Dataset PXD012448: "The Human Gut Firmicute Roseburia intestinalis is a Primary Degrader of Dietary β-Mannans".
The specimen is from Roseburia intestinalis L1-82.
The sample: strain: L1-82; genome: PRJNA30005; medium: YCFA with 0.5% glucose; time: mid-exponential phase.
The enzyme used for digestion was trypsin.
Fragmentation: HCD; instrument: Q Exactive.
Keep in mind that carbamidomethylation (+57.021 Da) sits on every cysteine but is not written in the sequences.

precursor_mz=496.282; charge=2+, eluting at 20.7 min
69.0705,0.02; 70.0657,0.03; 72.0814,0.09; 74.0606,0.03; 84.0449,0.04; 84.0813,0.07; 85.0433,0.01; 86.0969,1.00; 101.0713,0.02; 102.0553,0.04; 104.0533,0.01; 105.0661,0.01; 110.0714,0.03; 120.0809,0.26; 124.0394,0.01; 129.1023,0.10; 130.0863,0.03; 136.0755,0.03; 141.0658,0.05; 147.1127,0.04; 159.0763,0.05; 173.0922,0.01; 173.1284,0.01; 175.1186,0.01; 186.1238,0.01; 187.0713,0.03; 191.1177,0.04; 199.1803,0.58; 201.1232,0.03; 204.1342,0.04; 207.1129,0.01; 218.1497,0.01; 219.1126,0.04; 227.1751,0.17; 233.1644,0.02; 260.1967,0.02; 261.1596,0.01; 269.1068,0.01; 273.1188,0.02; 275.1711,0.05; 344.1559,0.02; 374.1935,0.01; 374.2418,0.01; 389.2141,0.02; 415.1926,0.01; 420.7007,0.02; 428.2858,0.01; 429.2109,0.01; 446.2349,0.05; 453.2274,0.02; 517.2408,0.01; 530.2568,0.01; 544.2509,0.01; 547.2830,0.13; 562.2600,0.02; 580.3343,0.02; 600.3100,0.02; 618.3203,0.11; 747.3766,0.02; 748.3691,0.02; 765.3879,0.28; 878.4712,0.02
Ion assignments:
mz,ion
147.11,y1 +K
204.13,y2 +G
275.17,y3 +A
389.21,y4 +N
446.23,y5 +G
547.28,y6 +T
618.32,y7 +A
765.39,y8 +F
878.47,y9 +I
227.18,b2 +II
374.24,b3 +F
129.10,y1-H2O
130.09,y1-NH3
186.12,y2-H2O
429.21,y5-NH3
530.26,y6-NH3
600.31,y7-H2O
747.38,y8-H2O
374.19,y8-H2O++
199.18,a2
141.07,internal TG-H2O
159.08,internal TG
173.09,internal AT
191.12,internal FA-CO
219.11,internal FA
233.16,internal IF-CO
261.16,internal IF
273.12,internal TGN
344.16,internal ATGN
74.06,T immonium
84.08,K-NH3 immonium
86.10,L/I immonium
120.08,F immonium
Top candidate: IIFATGNAGK
Probability correct: 0.99
Competing matches: none in contention
Formula: C45H74N12O13
Theoretical neutral mass: 990.5498 Da
Matched intensity: 84%
Neutral mass: 990.549 Da
Stretches of unproven order: none